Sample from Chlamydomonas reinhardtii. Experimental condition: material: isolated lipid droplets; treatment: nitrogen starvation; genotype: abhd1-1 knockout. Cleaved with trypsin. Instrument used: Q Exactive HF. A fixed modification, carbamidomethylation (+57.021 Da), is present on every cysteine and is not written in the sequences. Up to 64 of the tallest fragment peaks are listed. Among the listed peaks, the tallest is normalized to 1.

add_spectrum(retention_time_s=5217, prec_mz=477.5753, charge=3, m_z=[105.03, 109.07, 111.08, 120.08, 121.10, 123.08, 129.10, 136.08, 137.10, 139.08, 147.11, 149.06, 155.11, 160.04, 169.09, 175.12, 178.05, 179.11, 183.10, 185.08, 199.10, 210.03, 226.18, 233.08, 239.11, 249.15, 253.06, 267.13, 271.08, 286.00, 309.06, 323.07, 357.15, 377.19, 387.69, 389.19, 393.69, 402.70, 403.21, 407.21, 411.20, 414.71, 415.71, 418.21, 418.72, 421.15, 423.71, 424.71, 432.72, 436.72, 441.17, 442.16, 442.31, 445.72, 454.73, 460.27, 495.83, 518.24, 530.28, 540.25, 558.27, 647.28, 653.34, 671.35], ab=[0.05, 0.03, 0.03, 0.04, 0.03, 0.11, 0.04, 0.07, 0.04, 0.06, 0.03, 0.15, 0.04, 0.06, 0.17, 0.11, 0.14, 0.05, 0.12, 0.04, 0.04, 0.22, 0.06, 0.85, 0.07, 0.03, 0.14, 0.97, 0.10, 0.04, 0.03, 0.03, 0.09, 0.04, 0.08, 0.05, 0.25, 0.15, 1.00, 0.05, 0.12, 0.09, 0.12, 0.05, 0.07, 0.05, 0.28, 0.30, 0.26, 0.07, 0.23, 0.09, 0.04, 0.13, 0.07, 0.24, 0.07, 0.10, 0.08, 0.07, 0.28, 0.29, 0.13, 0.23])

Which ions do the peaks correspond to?
175.12  y1 +R
403.21  y3 +PM
518.24  y4 +D
647.28  y5 +E
239.11  b2 +TH
411.20  b4 +TA
558.27  b5 +F
671.35  b6 +L
540.25  b5-H2O
653.34  b6-H2O
120.08  Imm-F

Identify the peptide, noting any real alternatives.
{"THTAFLLEDPMR": "99%"}

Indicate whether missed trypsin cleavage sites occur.
No missed sites.

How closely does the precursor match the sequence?
Error in ppm: +1.2 (calculated m/z 477.5747).

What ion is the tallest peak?
The peak at m/z 403.21 belongs to y3, i.e. the last 3 residues (PMR), charge 1+.